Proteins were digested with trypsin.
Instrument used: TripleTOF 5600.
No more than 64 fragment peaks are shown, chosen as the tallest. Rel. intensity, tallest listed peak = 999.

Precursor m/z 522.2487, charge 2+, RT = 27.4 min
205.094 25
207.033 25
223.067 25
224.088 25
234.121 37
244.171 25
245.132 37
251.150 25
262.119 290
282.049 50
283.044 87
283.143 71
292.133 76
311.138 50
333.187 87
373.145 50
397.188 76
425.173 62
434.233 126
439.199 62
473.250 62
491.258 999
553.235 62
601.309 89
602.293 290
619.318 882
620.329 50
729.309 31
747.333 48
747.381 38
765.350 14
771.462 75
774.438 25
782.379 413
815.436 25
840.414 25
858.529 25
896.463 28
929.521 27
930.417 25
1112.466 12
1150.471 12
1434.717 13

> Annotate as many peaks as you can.
333.19 (y3); 434.23 (y4); 491.26 (y5); 619.32 (y6); 782.38 (y7); 262.12 (b3); 553.24 (b5); 473.25 (y5-H2O); 601.31 (y6-H2O); 602.29 (y6-NH3); 765.35 (y7-NH3); 234.12 (a3); 283.14 (int FY-CO); 311.14 (int FY); 439.20 (int FYQ)

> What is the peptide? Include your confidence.
GGFYQGTASR
Posterior probability: 0.99

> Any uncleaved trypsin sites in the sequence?
Missed sites: 0.

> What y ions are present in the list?
y3, y4, y5, y6 and y7.